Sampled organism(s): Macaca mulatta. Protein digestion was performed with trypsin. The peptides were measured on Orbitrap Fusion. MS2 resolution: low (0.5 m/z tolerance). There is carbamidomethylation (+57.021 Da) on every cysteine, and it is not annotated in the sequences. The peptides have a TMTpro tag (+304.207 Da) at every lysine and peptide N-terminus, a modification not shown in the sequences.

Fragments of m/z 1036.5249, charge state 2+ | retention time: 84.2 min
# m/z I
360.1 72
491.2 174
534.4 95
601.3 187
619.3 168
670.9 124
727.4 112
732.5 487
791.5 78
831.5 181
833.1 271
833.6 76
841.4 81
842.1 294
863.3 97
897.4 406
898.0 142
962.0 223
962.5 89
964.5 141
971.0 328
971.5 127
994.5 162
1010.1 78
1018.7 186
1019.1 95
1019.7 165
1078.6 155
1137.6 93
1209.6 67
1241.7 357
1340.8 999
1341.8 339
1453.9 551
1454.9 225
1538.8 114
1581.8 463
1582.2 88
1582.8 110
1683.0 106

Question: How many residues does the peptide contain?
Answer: It contains 16 residues.

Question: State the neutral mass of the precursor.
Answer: 2071.035 Da [(m/z − 1.00728) × 2].

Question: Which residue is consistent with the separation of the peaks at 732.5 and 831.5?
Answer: gap=99.0; residue=valine (V); residue mass=99.1

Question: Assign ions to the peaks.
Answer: 491.2: y4; 619.3: y5; 732.5: y6; 831.5: y7; 994.5: y8; 1209.6: y10; 1538.8: y14; 534.4: b2; 964.5: b7; 1078.6: b8; 1241.7: b9; 1340.8: b10; 1453.9: b11; 1581.8: b12; 791.5: b12^2+; 1683.0: b13; 601.3: y5-18; 1341.8: b10 isotope; 1454.9: b11 isotope

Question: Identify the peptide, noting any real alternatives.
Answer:
#1 TQGGSQTNYVLQTEEL, 99%

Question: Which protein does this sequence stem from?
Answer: Semenogelin-2 (SEMG2, Q95196), residues 186 to 201; number of other genes with the same peptide: 4.

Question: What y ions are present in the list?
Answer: y4, y5, y6, y7, y8, y10 and y14.

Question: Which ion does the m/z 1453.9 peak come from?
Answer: Peak m/z 1453.9 -> b11: the first 11 residues (TQGGSQTNYVL), charge 1+.